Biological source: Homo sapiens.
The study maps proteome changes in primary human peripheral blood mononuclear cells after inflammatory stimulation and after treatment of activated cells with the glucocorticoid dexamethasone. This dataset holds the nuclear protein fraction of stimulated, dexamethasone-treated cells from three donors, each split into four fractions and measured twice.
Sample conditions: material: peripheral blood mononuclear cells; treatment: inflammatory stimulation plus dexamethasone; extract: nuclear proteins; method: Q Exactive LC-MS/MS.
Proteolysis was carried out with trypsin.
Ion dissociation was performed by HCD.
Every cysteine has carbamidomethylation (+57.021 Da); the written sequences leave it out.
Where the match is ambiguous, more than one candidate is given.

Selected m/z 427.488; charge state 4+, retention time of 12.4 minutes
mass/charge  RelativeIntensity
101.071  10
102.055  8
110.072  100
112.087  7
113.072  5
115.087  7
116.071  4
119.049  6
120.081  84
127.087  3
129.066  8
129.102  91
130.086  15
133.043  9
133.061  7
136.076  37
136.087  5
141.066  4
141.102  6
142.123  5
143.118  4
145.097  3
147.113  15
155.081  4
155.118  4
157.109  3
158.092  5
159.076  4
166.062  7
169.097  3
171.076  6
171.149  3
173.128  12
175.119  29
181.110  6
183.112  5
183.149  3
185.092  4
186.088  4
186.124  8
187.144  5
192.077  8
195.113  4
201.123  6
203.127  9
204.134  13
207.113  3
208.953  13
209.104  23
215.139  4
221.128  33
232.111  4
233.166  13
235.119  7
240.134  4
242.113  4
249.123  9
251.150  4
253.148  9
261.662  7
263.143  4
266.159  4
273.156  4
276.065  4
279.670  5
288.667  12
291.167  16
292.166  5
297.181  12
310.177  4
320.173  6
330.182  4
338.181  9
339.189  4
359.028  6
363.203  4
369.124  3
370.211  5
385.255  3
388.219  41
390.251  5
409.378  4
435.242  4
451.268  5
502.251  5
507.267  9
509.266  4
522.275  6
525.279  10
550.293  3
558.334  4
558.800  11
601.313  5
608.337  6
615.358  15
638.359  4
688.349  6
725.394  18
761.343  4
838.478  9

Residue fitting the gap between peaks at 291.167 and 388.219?
The match is proline (P): gap 97.052, residue mass 97.053.

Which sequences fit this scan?
AHKGQVTFLSIHPSGK - very strong, 99%

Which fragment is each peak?
Imm-Q 101.071; Imm-H 110.072; b3+++ 113.072; Imm-F 120.081; y1-H2O 129.102; y1-NH3 130.086; y1 147.113; a2 181.110; y2-H2O 186.124; y2 204.134; b2 209.104; int(PSG) 242.113; y5++ 263.143; y3-H2O 273.156; y3 291.167; b3-NH3 320.173; int(SIH) 338.181; y7++ 363.203; y4-H2O 370.211; y4 388.219; int(LSIH) 451.268; y5-H2O 507.267; b5 522.275; y5 525.279; y6 638.359; y7 725.394; y8 838.478